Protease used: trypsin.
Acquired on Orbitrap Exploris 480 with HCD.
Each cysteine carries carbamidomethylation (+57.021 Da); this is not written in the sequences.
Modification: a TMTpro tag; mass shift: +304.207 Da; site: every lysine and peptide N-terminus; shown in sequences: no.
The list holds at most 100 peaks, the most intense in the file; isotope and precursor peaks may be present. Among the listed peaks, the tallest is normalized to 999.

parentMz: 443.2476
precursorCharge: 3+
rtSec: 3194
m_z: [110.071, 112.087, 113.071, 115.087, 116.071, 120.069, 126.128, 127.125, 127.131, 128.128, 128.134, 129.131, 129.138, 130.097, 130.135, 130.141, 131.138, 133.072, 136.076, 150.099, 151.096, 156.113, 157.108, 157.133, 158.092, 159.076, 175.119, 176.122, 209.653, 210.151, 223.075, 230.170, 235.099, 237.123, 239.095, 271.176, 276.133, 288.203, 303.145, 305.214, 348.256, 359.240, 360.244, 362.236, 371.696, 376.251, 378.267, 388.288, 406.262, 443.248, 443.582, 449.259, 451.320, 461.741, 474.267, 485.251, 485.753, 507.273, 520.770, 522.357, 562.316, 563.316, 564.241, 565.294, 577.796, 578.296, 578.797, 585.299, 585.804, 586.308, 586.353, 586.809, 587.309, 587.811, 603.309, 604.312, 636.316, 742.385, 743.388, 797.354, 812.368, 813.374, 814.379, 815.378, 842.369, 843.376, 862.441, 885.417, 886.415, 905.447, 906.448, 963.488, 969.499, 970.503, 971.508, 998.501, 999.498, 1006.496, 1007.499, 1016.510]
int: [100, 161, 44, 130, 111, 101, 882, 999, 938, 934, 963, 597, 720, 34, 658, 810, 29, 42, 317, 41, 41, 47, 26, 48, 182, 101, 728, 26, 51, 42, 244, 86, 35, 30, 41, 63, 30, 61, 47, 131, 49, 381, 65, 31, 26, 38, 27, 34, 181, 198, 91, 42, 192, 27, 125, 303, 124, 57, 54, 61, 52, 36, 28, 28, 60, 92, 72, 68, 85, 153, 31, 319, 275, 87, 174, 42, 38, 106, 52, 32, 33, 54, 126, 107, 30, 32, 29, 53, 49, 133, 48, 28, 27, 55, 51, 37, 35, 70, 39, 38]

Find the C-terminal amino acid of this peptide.
The residue is arginine (R).

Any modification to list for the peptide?
No, none.

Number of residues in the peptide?
Peptide length = 8 residues.

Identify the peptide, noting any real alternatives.
TYREDALR
Est. probability: 0.99
Other possibilities: none

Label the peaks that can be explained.
175.119 -> y1, 288.203 -> y2, 359.240 -> y3, 474.267 -> y4, 603.309 -> y5, 461.741 -> y7^2, 406.262 -> b1, 969.499 -> b5, 485.251 -> b5^2, 520.770 -> b6^2, 157.108 -> y1-H2O, 158.092 -> y1-NH3, 271.176 -> y2-NH3, 585.299 -> y5-H2O, 742.385 -> y6-NH3, 371.696 -> y6-NH3^2, 905.447 -> y7-NH3, 378.267 -> a1, 443.248 -> precursor^3, 564.241 -> YRED internal, 112.087 -> immonium R-NH3, 136.076 -> immonium Y, 305.214 -> tag ion, 126.128 -> reporter ion, 127.125 -> reporter ion, 127.131 -> reporter ion, 128.128 -> reporter ion, 128.134 -> reporter ion, 129.131 -> reporter ion, 129.138 -> reporter ion, 130.135 -> reporter ion, 130.141 -> reporter ion, 131.138 -> reporter ion, 176.122 -> y1 iso1, 360.244 -> y3 iso1, 443.582 -> precursor^3 iso1, 485.753 -> b5^2 iso1, 604.312 -> y5 iso1, 743.388 -> y6-NH3 iso1, 906.448 -> y7-NH3 iso1